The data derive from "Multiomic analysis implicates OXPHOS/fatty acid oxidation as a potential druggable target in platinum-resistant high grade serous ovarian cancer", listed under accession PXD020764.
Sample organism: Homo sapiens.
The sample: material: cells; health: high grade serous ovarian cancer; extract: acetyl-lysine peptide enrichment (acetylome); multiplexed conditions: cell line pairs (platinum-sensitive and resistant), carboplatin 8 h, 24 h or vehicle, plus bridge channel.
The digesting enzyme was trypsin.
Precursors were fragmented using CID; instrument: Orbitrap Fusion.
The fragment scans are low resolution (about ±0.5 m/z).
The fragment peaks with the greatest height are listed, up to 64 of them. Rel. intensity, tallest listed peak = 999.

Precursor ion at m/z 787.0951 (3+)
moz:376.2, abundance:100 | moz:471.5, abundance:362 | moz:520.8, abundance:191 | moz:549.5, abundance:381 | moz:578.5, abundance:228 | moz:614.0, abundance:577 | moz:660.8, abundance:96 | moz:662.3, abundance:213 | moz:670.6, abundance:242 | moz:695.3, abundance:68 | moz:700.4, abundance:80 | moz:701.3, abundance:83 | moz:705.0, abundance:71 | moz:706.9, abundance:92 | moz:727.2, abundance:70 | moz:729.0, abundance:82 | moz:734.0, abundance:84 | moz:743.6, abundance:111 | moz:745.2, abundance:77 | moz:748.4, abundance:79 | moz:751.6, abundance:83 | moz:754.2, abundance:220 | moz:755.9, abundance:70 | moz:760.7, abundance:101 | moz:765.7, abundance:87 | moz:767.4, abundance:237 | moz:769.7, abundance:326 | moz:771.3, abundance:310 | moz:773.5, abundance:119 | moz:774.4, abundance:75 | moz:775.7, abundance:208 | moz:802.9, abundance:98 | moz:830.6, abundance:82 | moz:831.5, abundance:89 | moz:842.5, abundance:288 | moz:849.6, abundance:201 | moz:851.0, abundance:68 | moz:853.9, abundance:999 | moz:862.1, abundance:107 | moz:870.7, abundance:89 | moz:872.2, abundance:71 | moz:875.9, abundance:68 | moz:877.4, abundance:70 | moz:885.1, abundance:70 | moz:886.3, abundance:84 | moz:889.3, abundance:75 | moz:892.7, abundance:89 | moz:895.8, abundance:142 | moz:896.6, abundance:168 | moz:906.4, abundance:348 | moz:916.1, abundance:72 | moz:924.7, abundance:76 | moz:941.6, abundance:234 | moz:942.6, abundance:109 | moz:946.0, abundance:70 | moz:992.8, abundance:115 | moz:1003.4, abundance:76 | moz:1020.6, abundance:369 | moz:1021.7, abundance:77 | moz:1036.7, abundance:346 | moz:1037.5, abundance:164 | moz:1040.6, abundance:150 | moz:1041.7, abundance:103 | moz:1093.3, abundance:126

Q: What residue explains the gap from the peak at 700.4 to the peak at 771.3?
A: The residue matching the gap of 70.9 is alanine (A), residue mass 71.0.

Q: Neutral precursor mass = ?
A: 2358.263 Da, found by subtracting 1.00728 from the m/z and multiplying the difference by 3.

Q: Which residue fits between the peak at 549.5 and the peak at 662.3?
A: Delta = 112.8; match: leucine or isoleucine (L/I) (residue mass 113.1).

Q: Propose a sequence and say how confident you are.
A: [TMT6plex]-VELEAK[Acetyl]VDALNDEINFLR [99%]

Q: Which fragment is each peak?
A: 614.0 (b9++) | 549.5 (y4+) | 1020.6 (y8+) | 471.5 (b6++) | 906.4 (y7+ or b14++) | 1036.7 (b16++) | 771.3 (b5+) | 670.6 (b10++) | 941.6 (b6+) | 578.5 (b8++) | 662.3 (y5+) | 849.6 (b13++) | 520.8 (b7++) | 1040.6 (b7+) | 1093.3 (b17++) | 773.5 (y6-H2O+) | 942.6 (b6+ M+1) | 1041.7 (b7+ M+1) | 660.8 (y11++) | 830.6 (y14++) | 700.4 (b4+) | 1021.7 (y8+ M+1) | 1003.4 (y8-NH3+)

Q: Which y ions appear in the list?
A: y4, y5, y8, y11 and y14.

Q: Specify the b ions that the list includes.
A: b4, b5, b6, b7, b8, b9, b10, b13, b16 and b17.